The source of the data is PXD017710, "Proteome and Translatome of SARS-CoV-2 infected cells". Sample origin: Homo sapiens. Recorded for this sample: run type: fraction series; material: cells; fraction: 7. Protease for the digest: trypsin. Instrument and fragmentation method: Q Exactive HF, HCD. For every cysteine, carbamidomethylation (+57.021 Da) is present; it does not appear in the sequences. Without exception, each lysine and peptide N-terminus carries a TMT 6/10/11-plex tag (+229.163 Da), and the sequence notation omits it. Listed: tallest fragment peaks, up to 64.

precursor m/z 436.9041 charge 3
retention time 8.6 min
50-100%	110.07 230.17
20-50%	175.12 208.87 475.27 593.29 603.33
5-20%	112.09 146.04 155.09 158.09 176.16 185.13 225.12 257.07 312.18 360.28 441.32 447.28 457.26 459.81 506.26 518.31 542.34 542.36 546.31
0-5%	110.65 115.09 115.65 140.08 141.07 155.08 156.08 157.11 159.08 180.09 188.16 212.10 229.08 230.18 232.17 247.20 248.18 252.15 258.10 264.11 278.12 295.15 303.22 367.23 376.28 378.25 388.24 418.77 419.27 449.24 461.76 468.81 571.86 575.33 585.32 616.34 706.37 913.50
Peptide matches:
1) TGSAGLSGHHR: very strong
Formula: C51[13C]4H90N19[15N]O17; Monoisotopic mass: 1307.6897 Da; Error: +0.6 ppm; Intensity explained: 68%; Bonds covered: 9 of 10; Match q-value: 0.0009; Source protein: Spastin (SPAST, Q9UBP0); Location: 255-265; Taxon: Homo sapiens; Order taken from the database: T1-G2
Peak identities: 110.07 -> imm H | 112.09 -> imm R-NH3 | 141.07 -> internal-SA-H2O | 157.11 -> y1-H2O | 158.09 -> y1-NH3 | 159.08 -> internal-SA | 175.12 -> y1 | 225.12 -> y3^2 | 230.17 -> cleaved tag | 295.15 -> y2-NH3 | 303.22 -> a1 | 312.18 -> y2 | 388.24 -> b2 | 447.28 -> a3 | 449.24 -> y3 | 457.26 -> b3-H2O | 475.27 -> b3 | 506.26 -> y4 | 518.31 -> a4 | 546.31 -> b4 | 575.33 -> a5 | 585.32 -> b5-H2O | 593.29 -> y5 | 603.33 -> b5 | 706.37 -> y6